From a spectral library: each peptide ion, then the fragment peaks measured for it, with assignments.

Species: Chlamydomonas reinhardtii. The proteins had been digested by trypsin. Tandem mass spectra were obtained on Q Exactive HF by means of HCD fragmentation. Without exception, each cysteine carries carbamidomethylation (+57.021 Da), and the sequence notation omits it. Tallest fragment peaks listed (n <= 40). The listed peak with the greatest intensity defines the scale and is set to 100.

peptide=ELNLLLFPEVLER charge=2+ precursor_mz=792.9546
110.072, 34
113.107, 23
120.081, 87 Imm-F
129.102, 56
130.086, 31
135.080, 46
136.075, 54
143.118, 26
147.113, 24
155.082, 27
169.133, 63
173.129, 23
175.119, 100 y1
183.114, 29
183.149, 40
185.093, 30
187.144, 26
197.128, 76
200.140, 35
201.124, 29
211.145, 31
212.104, 25
213.088, 28
215.139, 58 a2
226.119, 29
227.102, 42
228.134, 41
243.135, 33 b2
268.166, 36
326.173, 34 PEV internal
339.167, 46 b3-H2O
341.220, 24 LNL internal
342.205, 54 EVL internal
357.177, 40 b3
421.185, 30
516.316, 23 y4
742.408, 48 y6
889.487, 36 y7
1002.568, 48 y8
1115.656, 28 y9
Confidence: confident

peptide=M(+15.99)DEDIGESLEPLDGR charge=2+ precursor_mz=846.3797
129.103, 12
136.076, 14
158.092, 21 y1-NH3
173.129, 9 SL-CO internal
175.119, 50 y1
183.150, 15 PL-CO internal
185.165, 9
187.145, 14
199.072, 20 b2-CH4SO
201.125, 13 SL internal
211.144, 10 PL internal
215.140, 8
217.065, 11
225.099, 24
232.140, 100 y2
245.078, 16 DE internal
255.146, 10
263.069, 33 b2
272.173, 11
326.173, 9 PLD internal
328.115, 12 b3-CH4SO
354.144, 12
359.204, 22
360.106, 9 DED internal
392.110, 24 b3
443.142, 9 b4-CH4SO
507.140, 24 b4
540.286, 12
557.304, 48 y5
576.262, 15
686.351, 9 y6
724.391, 14
732.406, 13
788.919, 12
886.462, 20 y8
960.464, 13
1072.529, 36 y10
1073.547, 16
1185.613, 9 y11
1220.641, 17
Confidence: confident